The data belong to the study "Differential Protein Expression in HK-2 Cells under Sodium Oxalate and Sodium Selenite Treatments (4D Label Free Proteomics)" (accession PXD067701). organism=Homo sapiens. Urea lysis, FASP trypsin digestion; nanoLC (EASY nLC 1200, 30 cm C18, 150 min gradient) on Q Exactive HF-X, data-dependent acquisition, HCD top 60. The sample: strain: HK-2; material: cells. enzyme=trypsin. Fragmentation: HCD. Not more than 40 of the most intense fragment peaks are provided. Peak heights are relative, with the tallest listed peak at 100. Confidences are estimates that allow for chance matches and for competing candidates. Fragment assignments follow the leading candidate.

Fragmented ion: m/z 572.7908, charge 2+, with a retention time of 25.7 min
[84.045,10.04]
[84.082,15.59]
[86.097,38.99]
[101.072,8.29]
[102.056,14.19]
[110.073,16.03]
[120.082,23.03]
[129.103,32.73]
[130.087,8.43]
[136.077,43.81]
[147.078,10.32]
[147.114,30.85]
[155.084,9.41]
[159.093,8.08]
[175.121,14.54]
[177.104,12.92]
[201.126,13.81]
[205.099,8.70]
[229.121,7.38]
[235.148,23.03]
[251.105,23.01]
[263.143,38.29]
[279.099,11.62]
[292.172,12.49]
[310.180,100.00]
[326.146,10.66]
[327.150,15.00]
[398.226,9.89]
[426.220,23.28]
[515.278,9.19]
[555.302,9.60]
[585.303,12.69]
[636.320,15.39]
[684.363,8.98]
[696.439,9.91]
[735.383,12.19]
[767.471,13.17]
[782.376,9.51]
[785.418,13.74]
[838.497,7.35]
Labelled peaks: imm H at 110.073, imm F at 120.082, y1 at 175.121, y9++ at 515.278, y5 at 585.303, y6 at 684.363, y7 at 785.418
Best candidate: DPFTVHMAAR
Estimated probability: 90%
Theoretical neutral mass: 1143.5495 Da
Error: +15.3 ppm
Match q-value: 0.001
Protein match: V-type proton ATPase subunit H (ATP6V1H, Q9UI12)
Taxon: Homo sapiens
Observed mass: 1143.567 Da
Peptide ends: one end was not made by the enzyme
Order not shown by the fragments: P2-F3, H6-A9